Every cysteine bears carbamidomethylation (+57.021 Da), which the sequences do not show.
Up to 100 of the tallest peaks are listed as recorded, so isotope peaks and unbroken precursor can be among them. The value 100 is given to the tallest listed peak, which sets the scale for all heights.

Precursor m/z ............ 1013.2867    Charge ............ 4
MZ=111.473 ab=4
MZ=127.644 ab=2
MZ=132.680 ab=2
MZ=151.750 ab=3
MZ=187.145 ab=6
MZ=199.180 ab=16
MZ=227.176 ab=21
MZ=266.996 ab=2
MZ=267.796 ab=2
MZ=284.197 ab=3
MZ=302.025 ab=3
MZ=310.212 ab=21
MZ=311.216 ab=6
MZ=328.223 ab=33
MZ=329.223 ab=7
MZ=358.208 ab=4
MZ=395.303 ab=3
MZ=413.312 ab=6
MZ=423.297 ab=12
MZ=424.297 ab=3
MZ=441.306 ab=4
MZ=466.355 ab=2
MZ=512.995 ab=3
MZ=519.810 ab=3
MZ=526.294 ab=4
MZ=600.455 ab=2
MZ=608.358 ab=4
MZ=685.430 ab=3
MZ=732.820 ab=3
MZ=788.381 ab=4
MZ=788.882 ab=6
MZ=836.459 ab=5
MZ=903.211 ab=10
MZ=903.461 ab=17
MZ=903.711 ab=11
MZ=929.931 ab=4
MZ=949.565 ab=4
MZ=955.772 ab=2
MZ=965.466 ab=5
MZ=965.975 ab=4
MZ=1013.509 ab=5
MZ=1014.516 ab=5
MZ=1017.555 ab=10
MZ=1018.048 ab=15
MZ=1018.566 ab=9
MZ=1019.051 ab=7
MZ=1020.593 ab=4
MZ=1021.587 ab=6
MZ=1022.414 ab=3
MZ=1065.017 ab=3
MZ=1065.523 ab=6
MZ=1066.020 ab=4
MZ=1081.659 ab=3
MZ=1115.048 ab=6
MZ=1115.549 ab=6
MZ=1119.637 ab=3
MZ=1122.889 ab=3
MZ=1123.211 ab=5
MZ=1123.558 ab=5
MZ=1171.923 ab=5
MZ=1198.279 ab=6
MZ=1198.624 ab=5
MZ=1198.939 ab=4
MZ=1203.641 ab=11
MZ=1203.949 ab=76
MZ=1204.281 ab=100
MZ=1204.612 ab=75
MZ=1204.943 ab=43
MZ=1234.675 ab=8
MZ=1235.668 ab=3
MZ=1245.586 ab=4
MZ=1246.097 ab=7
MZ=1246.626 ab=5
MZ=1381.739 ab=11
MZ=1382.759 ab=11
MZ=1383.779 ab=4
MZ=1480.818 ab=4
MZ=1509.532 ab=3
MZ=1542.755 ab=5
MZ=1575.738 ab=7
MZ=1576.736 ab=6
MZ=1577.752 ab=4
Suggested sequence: IITIPPFLAYGEDGDGKDIPGQASLVFDVALLDLHNPK via the M+1 peak
Match probability: 70%
Alternatives: IITIPPFLAYGEDGDGKDIPGQ[+0.9840]ASLVFDVALLDLHNPK (confidence 15%)
The 1 Da shift has two readings: isotope or deamidation.
Protein match: Peptidyl-prolyl cis-trans isomerase FKBP9 (FKBP9, O95302); Location: 220-257; Taxon: Homo sapiens; Precursor neutral mass: 4049.118 Da (M+1 peak)
Peak identities under the best match:
b3: 328.223
b3-H2O: 310.212
b2: 227.176
a2: 199.180
y19^2+i: 1018.048
b4-H2O: 423.297
y12: 1381.739
y19^2: 1017.555
y11: 1234.675
b3+i: 329.223
b3-H2O+i: 311.216
a4: 413.312
y7: 836.459
y13: 1480.818
y9: 1020.593
y8: 949.565
b4: 441.306
y5: 608.358
y3: 358.208
b4-H2O+i: 424.297
internal VAL: 284.197
y10: 1119.637
y11+i: 1235.668

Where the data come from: Sample: Homo sapiens. The digesting enzyme was trypsin. For these spectra the fragmentation method was HCD.